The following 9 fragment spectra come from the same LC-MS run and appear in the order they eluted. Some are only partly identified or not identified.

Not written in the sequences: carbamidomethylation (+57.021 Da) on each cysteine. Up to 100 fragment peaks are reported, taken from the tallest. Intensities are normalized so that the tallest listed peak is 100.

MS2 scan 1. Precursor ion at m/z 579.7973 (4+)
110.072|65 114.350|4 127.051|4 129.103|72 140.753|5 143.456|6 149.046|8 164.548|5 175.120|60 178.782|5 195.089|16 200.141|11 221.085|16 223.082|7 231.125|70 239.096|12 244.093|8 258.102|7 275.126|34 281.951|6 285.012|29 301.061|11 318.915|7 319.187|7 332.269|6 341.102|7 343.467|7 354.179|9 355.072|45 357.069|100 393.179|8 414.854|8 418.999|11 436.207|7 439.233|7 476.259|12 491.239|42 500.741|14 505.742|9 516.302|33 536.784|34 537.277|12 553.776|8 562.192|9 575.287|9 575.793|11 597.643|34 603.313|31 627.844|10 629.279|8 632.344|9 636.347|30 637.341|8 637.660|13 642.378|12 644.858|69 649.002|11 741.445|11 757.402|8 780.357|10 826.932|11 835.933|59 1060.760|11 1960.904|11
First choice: GDAKHHGTSHQESSVVQSLRR
Confidence: probable, 90%
Runners-up: -
Matched intensity: 41%
From protein: Synaptotagmin-16 (SYT16, Q17RD7)
Measured neutral mass: 2315.160 Da
What each peak is:
y1 175.120
y9^2 516.302
y11^2 644.858
y15^2 835.933
y16^3 603.313
y17^3 649.002
y19^4 536.784
b3 244.093
y5-17 642.378
y6-17 741.445
y11-17^2 636.347
y15-18^2 826.932
b4-18 354.179
b5-18 491.239
b6-17 629.279
prec-18^4 575.287
H immonium 110.072

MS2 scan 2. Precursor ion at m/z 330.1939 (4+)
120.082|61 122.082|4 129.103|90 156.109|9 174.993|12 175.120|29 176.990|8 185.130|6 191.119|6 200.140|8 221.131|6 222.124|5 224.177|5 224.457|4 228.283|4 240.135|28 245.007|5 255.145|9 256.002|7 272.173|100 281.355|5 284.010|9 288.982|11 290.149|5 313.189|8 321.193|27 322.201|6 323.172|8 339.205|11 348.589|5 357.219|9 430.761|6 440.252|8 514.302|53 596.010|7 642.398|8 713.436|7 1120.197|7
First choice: EKVTFAKLEPR
Confidence: secure, 99%
Runners-up: -
Matched intensity: 61%
From protein: Synaptotagmin-16 (SYT16, Q17RD7)
Measured neutral mass: 1316.746 Da
What each peak is:
y1 175.120
y2 272.173
y4 514.302
y5 642.398
y6 713.436
y7^2 430.761
y8^3 321.193
b3 357.219
y2-17 255.145
y5-17^2 313.189
b2-18 240.135
b3-18 339.205
b4-18 440.252
internal AK 200.140
F immonium 120.082

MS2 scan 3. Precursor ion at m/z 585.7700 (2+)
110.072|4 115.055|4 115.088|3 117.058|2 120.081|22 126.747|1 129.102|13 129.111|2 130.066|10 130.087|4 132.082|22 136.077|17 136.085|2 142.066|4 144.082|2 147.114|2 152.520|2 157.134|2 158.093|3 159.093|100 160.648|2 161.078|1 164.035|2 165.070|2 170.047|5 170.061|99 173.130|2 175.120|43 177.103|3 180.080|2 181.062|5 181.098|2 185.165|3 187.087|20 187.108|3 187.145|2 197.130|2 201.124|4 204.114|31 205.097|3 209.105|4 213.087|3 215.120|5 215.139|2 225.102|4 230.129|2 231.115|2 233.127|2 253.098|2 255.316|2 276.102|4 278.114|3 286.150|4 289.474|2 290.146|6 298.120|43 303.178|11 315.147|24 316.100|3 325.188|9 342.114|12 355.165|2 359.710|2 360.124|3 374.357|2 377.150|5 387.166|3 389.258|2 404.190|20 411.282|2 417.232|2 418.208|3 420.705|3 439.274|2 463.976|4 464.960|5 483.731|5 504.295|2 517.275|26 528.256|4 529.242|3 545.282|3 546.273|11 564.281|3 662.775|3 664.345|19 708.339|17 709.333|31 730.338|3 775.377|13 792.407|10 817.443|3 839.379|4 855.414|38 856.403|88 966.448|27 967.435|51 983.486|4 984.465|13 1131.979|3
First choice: WQFYQN[Deamidated]QR
Confidence: favoured, 75%
Runners-up: WQFYQ[Deamidated]NQR (outside chance, 20%)
Positional isomers that this scan does not fully resolve.
From protein: Keratin, type II cuticular Hb5 (KRT85, P78386)
Measured neutral mass: 1169.525 Da
What each peak is (top candidate):
y1 175.120
y2 303.178
y3 418.208
y4 546.273
y5 709.333
y5^2 355.165
y6 856.403
y7 984.465
b2 315.147
y1-17 158.093
y2-17 286.150
y4-18 528.256
y4-17 529.242
y6-17 839.379
y7-17 967.435
b2-17 298.120
F immonium 120.081
Y immonium 136.077
W immonium 159.093

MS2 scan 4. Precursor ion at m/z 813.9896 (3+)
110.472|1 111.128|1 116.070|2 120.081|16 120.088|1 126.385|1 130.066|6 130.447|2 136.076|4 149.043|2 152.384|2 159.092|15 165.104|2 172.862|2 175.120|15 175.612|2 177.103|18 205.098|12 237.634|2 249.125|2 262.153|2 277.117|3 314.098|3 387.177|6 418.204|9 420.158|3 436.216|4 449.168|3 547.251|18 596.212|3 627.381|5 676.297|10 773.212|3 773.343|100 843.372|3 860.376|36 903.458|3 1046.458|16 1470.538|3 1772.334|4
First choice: GFEDSYATDSSSM[Oxidation]WSPEEQDR
Confidence: probable, 90%
Runners-up: -
Matched intensity: 82%
From protein: Synaptotagmin-16 (SYT16, Q17RD7)
Measured neutral mass: 2438.947 Da
What each peak is:
y1 175.120
y3 418.204
y4 547.251
y5 676.297
y6 773.343
y6^2 387.177
y7 860.376
y8 1046.458
b2 205.098
b4 449.168
a2 177.103
internal FE-28 249.125
internal FE 277.117
F immonium 120.081
Y immonium 136.076
W immonium 159.092

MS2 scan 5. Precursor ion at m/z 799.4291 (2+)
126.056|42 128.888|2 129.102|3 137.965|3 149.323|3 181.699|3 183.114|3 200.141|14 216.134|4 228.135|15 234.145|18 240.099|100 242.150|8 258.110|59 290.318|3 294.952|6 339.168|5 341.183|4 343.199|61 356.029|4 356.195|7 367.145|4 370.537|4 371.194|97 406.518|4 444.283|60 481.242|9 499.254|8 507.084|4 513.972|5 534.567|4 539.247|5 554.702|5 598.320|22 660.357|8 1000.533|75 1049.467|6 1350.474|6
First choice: [Acetyl]-TNLQVPSGVSEPISK
Confidence: secure, 99%
Runners-up: -
Matched intensity: 83%
From protein: Synaptotagmin-16 (SYT16, Q17RD7)
Measured neutral mass: 1596.844 Da
What each peak is:
y2 234.145
y4 444.283
y6 660.357
y10 1000.533
b2 258.110
b3 371.194
b4 499.254
b5 598.320
y1-18 129.102
y2-18 216.134
b2-18 240.099
b4-18 481.242
a3 343.199
internal NL-28 200.141
internal NL 228.135
internal LQ 242.150
internal VPSG 341.183
internal NLQ 356.195

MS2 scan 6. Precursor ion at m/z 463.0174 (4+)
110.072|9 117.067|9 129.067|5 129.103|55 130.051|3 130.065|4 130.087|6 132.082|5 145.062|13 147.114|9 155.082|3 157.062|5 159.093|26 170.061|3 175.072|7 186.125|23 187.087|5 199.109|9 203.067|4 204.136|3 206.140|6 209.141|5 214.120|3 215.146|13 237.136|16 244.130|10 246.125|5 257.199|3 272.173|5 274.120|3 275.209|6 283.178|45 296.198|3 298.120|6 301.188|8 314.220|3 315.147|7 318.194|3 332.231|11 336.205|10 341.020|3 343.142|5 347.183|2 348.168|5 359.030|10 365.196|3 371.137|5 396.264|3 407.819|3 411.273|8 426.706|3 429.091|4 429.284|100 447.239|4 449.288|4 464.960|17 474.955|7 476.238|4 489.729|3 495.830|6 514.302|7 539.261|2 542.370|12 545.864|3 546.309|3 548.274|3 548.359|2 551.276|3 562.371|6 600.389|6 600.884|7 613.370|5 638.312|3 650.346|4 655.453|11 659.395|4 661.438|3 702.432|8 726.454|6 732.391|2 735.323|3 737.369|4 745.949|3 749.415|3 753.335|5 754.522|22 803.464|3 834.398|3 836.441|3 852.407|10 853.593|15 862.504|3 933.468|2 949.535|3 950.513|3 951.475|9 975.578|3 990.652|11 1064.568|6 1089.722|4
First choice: SGVN[Deamidated]SWQVHVVLLPGKK
Confidence: probable, 90%
Runners-up: SGVNSWQVHVVLLPGKK picked at isotope +1 (outside chance, 5%)
The extra dalton could be deamidation or an isotope peak.
Matched intensity: 67%
From protein: Synaptotagmin-16 (SYT16, Q17RD7)
Measured neutral mass: 1848.040 Da
What each peak is (top candidate):
y1 147.114
y2 275.209
y3 332.231
y4 429.284
y4^2 215.146
y5 542.370
y6 655.453
y7 754.522
y8 853.593
y9 990.652
y9^2 495.830
y10 1089.722
y12^2 702.432
y13^2 745.949
y14^2 803.464
b2 145.062
b3 244.130
y1-18 129.103
y1-17 130.087
y2-18 257.199
y3-18 314.220
y4-18 411.273
y11-17^2 600.884
b9-18^2 489.729
b10-18^2 539.261
a2 117.067
internal PG 155.082
internal N[Deamidated]S-28 175.072
internal GK 186.125
internal N[Deamidated]S 203.067
internal VH-28 209.141
internal VH 237.136
internal SW-28 246.125
internal SW 274.120
internal PGK 283.178
internal WQ 315.147
internal VHV 336.205
internal QVH 365.196
internal LPGK 396.264
internal HVVL 449.288
internal WQVH 551.276
H immonium 110.072
W immonium 159.093

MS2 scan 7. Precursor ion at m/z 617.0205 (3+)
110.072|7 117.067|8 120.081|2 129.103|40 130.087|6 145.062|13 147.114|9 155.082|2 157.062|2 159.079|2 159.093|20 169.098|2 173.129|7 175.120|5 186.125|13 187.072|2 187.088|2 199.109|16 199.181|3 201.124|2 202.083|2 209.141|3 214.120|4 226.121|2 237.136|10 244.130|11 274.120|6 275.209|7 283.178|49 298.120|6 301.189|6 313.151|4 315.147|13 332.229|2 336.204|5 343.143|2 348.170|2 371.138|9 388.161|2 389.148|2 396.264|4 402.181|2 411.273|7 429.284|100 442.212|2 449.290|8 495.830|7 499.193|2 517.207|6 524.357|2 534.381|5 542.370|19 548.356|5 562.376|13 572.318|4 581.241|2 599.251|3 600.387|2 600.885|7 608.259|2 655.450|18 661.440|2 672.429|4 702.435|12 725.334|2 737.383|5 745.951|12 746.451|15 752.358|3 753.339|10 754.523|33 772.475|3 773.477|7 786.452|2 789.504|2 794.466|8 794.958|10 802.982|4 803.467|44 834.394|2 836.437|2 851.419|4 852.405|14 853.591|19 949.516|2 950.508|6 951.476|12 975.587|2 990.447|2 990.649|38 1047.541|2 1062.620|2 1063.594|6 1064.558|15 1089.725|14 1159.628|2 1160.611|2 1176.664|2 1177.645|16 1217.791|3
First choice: SGVN[Deamidated]SWQVHVVLLPGKK
Confidence: secure, 98%
Runners-up: -
Matched intensity: 71%
From protein: Synaptotagmin-16 (SYT16, Q17RD7)
Measured neutral mass: 1848.040 Da
What each peak is:
y1 147.114
y2 275.209
y3 332.229
y4 429.284
y5 542.370
y6 655.450
y7 754.523
y8 853.591
y9 990.649
y9^2 495.830
y10 1089.725
y11 1217.791
y12^2 702.435
y13^2 745.951
y14^2 803.467
b2 145.062
b3 244.130
y1-18 129.103
y1-17 130.087
y4-18 411.273
y11-17^2 600.885
y14-18^2 794.466
y14-17^2 794.958
b3-18 226.121
a2 117.067
internal PG 155.082
internal GK 186.125
internal VH-28 209.141
internal VH 237.136
internal SW 274.120
internal PGK 283.178
internal WQ 315.147
internal VHV 336.204
internal N[Deamidated]SW-18 371.138
internal N[Deamidated]SW 389.148
internal LPGK 396.264
internal SWQ 402.181
internal HVVL 449.290
internal N[Deamidated]SWQ 517.207
H immonium 110.072
W immonium 159.093
y13^2 iso1 746.451

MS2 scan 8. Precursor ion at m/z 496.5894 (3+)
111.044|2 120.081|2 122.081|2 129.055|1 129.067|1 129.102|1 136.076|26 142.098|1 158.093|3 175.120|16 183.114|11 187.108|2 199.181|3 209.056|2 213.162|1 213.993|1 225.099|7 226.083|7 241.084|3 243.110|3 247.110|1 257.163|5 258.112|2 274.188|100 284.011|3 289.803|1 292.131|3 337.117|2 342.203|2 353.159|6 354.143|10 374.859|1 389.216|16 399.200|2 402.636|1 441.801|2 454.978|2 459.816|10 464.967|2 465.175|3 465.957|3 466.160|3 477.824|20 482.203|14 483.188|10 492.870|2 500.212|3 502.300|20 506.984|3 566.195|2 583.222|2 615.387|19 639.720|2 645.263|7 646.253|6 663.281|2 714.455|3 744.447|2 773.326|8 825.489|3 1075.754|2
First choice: [Gln->pyro-Glu]-QNQEYQVLLDVR
Confidence: secure, 99%
Runners-up: -
Matched intensity: 65%
Measured neutral mass: 1486.746 Da
What each peak is:
y1 175.120
y2 274.188
y3 389.216
y4 502.300
y5 615.387
y6 714.455
b2 226.083
b3 354.143
b4 483.188
b5 646.253
y1-17 158.093
y2-17 257.163
y7-17 825.489
b2-17 209.056
b3-17 337.117
b4-18 465.175
b4-17 466.160
internal VL 213.162
internal NQ 243.110
internal QE 258.112
internal YQ 292.131
internal LLD 342.203
Y immonium 136.076

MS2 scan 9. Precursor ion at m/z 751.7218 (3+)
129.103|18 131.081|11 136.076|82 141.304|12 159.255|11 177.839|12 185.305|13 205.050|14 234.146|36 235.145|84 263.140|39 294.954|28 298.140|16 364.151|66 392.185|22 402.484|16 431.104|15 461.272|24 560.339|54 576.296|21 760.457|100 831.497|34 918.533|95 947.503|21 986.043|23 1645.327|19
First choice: VYEALQQAGDM[Oxidation]LSASLVNISK
Confidence: probable, 90%
Runners-up: -
Matched intensity: 76%
From protein: Synaptotagmin-16 (SYT16, Q17RD7)
Measured neutral mass: 2252.144 Da
What each peak is:
y2 234.146
y4 461.272
y5 560.339
y7 760.457
y8 831.497
y9 918.533
b2 263.140
b3 392.185
b5 576.296
y1-18 129.103
a2 235.145
internal YEA 364.151
Y immonium 136.076

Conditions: The sample was prepared from Homo sapiens. Peptides were generated by digestion with trypsin. The fragmentation method was HCD.